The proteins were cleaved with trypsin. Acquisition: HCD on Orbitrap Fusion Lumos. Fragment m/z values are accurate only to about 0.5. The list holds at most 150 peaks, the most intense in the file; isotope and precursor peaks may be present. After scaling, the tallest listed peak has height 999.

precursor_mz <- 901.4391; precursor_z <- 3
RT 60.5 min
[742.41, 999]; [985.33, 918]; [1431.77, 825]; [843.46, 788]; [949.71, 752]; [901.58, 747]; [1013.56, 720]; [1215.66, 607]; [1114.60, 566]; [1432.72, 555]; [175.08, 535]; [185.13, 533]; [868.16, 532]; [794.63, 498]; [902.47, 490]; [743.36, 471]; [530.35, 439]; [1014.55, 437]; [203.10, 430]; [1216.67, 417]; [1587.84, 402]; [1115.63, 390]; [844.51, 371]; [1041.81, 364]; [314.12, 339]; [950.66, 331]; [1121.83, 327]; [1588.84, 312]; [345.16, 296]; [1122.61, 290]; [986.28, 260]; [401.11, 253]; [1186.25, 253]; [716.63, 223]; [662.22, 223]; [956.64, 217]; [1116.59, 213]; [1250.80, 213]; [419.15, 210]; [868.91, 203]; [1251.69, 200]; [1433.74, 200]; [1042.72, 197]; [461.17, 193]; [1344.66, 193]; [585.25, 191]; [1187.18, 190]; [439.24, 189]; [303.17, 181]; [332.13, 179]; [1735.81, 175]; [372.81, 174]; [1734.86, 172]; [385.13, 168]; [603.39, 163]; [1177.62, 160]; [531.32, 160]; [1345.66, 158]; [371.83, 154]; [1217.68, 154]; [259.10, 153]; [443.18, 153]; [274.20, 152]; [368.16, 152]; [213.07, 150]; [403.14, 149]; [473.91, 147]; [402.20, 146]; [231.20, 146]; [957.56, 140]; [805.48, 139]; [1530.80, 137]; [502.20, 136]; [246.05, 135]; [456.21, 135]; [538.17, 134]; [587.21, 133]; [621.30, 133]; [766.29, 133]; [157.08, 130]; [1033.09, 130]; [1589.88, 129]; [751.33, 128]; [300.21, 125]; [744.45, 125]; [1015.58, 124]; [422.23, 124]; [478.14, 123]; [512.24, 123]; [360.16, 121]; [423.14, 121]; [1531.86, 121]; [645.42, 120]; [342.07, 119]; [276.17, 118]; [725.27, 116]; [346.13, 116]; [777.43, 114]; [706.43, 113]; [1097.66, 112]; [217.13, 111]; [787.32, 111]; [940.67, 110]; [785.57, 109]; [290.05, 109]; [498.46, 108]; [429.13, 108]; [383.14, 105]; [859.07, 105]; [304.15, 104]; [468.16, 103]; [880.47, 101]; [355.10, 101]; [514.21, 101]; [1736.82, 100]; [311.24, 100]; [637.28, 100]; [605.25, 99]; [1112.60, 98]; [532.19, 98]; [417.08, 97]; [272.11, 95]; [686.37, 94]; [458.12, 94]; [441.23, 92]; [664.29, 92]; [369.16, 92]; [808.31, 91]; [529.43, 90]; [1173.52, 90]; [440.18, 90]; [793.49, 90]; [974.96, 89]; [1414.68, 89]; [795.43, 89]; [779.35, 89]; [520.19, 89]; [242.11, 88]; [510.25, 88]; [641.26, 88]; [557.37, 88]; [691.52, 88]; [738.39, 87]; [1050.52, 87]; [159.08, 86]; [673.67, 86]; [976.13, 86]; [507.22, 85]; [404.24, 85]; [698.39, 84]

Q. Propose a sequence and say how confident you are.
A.
  TTEEC(+57.02)LAYFGVSETTGLTPDQVKR - 99%

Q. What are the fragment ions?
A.
ion	m/z
y1-18	157.08
y1	175.08
b2-18	185.13
b2	203.10
y2	303.17
b3-18	314.12
b3	332.13
y6^2	371.83
b4-18	443.18
b4	461.17
y4	530.35
y4 M+1	531.32
b5	621.30
y5	645.42
y13^2	716.63
y6	742.41
y6 M+1	743.36
b7-18	787.32
y15^2	794.63
y7	843.46
y7 M+1	844.51
y16^2	868.16
y17^2	949.71
y8	956.64
y8 M+1	957.56
y18^2	985.33
y9	1013.56
y9 M+1	1014.55
y19^2	1041.81
y10	1114.60
y10 M+1	1115.63
y20^2	1121.83
y21^2	1186.25
y11	1215.66
y11 M+1	1216.67
y22^2	1250.80
y12	1344.66
y12 M+1	1345.66
y13	1431.77
y13 M+1	1432.72
y14	1530.80
y14 M+1	1531.86
y15	1587.84
y15 M+1	1588.84
y16	1734.86
y16 M+1	1735.81

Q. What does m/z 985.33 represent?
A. Identity of m/z 985.33: y18^2 - the last 18 residues (AYFGVSETTGLTPDQVKR), charge 2+.

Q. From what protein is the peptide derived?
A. Sarcoplasmic/endoplasmic reticulum calcium ATPase 1 (ATP2A1, O14983), residues 8 to 31.